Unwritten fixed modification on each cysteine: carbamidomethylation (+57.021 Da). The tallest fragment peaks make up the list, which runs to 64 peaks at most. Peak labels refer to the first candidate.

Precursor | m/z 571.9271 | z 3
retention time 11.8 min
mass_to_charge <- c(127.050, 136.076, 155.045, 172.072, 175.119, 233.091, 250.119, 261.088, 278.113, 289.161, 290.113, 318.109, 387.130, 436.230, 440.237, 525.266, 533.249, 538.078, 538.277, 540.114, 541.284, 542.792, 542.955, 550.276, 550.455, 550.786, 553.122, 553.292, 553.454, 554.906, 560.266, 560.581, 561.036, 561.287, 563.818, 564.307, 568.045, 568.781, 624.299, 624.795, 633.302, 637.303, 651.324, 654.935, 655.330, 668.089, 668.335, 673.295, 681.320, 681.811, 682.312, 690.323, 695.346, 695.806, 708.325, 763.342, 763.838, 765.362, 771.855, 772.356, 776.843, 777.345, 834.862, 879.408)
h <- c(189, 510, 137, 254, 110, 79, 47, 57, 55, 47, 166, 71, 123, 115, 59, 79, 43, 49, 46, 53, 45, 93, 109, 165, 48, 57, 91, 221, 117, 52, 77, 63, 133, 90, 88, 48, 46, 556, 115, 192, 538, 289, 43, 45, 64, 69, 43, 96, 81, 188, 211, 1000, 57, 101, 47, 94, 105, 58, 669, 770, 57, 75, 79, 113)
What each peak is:
136.08 → immonium Y
155.05 → b2-NH3
172.07 → b2
175.12 → y1
250.12 → internal-NY-CO
278.11 → internal-NY
289.16 → y2
318.11 → b3-NH3
436.23 → y3
525.27 → y9(2+)
533.25 → y4-NH3
550.28 → y4
560.27 → y10-NH3(2+)
568.78 → y10(2+)
624.30 → y11-H2O(2+)
624.80 → y11-NH3(2+)
633.30 → y11(2+)
637.30 → y5
681.32 → y12-H2O(2+)
681.81 → y12-NH3(2+)
682.31 → y12-NH3(2+)+i
690.32 → y12(2+)
763.34 → y13-NH3(2+)
763.84 → y13-NH3(2+)+i
765.36 → y6
771.86 → y13(2+)
772.36 → y13(2+)+i
879.41 → y8
Candidates:
* GNYNESR(+14.02)GGQSNFNR (0.99)
Molecular formula: C69H104N26O26
Monoisotopic mass: 1712.7615 Da
Precursor error: -1.2 ppm
Matched intensity: 70%
Cleavages seen: 12 of 14
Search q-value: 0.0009
Source protein: Protein virilizer homolog (VIRMA, Q69YN4)

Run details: Species sampled: Homo sapiens. Peptides were generated by digestion with trypsin. Precursor fragmentation: HCD.